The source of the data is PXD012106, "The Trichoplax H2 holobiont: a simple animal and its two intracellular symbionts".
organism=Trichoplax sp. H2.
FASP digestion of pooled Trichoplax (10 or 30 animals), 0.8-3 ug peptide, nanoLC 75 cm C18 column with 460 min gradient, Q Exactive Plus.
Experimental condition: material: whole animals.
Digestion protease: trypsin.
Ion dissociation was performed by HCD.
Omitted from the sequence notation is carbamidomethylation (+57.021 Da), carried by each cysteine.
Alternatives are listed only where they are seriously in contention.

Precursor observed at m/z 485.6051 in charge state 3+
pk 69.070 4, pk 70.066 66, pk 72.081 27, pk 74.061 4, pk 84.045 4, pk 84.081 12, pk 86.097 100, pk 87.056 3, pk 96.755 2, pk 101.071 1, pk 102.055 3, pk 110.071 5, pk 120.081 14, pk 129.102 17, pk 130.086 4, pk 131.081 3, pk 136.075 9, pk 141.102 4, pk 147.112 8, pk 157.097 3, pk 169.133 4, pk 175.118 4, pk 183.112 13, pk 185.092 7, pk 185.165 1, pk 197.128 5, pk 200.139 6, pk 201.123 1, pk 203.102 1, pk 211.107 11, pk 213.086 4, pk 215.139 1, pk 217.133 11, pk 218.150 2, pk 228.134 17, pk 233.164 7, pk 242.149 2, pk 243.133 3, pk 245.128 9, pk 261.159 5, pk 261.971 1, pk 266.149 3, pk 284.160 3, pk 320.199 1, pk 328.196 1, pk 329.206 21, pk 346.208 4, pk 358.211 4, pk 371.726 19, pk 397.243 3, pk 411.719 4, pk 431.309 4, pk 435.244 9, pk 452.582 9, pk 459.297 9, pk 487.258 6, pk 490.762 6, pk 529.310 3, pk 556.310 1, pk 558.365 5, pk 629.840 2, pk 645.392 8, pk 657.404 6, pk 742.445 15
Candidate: VPFLEPDPEKRK
Confidence in the match: high, 99%
Modified residues: none | Calculated mass: 1453.7929 Da | Precursor mass error: +0.4 ppm | Share of listed intensity explained: 69% | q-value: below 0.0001 | Protein: glutathione transferase (TRIADDRAFT_63816, B3RU75) | Residues: 108-119 | Order taken from the database: L4-E5, P6-D7, P8-E9, K10-R11
Ion assignments: 147.112 (y_1); 74.061 (y_1++); 431.309 (y_3); 657.404 (y_5); 329.206 (y_5++); 435.244 (y_7++); 556.310 (y_9++); 629.840 (y_10++); 452.582 (y_11+++); 197.128 (b_2); 129.102 (y_1-H2O); 130.086 (y_1-NH3); 320.199 (y_5-H2O++); 490.762 (y_8-H2O++); 169.133 (a_2); 185.092 (internal-PD-CO); 213.086 (internal-PD); 215.139 (internal-LE-CO); 217.133 (internal-PF-CO); 233.164 (internal-FL-CO); 243.133 (internal-LE); 245.128 (internal-PF); 261.159 (internal-FL); 358.211 (internal-PFL); 487.258 (internal-PFLE); 70.066 (P immonium); 72.081 (V immonium); 84.045 (E-H2O immonium); 84.081 (K-NH3 immonium); 86.097 (L/I immonium); 102.055 (E immonium); 120.081 (F immonium)